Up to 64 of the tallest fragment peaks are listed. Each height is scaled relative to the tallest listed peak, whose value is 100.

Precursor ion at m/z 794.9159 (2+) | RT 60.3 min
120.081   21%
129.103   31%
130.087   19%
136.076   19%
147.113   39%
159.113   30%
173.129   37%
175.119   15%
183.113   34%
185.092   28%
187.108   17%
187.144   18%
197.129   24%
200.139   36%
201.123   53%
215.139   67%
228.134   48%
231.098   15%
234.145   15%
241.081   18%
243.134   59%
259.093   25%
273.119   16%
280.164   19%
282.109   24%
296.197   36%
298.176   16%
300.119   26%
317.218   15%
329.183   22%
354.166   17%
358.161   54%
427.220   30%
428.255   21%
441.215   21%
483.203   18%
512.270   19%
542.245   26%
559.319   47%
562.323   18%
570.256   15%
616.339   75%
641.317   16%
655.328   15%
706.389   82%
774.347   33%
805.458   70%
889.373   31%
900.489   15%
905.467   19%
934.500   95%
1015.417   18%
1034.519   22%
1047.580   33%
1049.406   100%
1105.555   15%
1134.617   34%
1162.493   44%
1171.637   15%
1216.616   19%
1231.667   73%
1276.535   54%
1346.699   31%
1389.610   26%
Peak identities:
147.113 → y1 +K
317.218 → y3 +GL
559.319 → y6 +GNA
706.389 → y7 +F
805.458 → y8 +V
934.500 → y9 +E
1047.580 → y10 +L
1134.617 → y11 +S
1231.667 → y12 +P
616.339 → y12^2+
1346.699 → y13 +D
243.134 → b2 +LE
358.161 → b3 +D
542.245 → b5 +PS
655.328 → b6 +L
129.103 → y1-H2O
130.087 → y1-NH3
215.139 → a2
185.092 → int. PS
280.164 → int. PSL-H2O
282.109 → int. DPS-H2O
298.176 → int. PSL
300.119 → int. DPS
427.220 → int. PSLE
120.081 → F immonium
Ranked matches: {"LEDPSLEVFGNAGLK": "secure"}
Elemental formula: C71H113N17O24; Precursor mass error: +1.8 ppm; Bonds covered: 10 of 14; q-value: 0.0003; Protein match: Carboxylic ester hydrolase (PSYICH_LOCUS9872, A0A9P0D123); Species: Psylliodes chrysocephalus; Neutral mass: 1587.817 Da
Another precursor seems to contribute: VTLNIC[+57.0215]DGFEYMK, 2+, precursor 795.37. Ions: b2 201.123, y3 441.215, y4 570.256, y6 774.347, y7 889.373, y8 1049.406, y9 1162.493, y10 1276.535, y11 1389.610

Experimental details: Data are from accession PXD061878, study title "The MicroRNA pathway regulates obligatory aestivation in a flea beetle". Biological source: Psylliodes chrysocephalus. Sample details: material: whole body, adult females (pool of 4). Proteins were subjected to digestion with trypsin. Tandem mass spectra were obtained on Q Exactive by means of HCD fragmentation.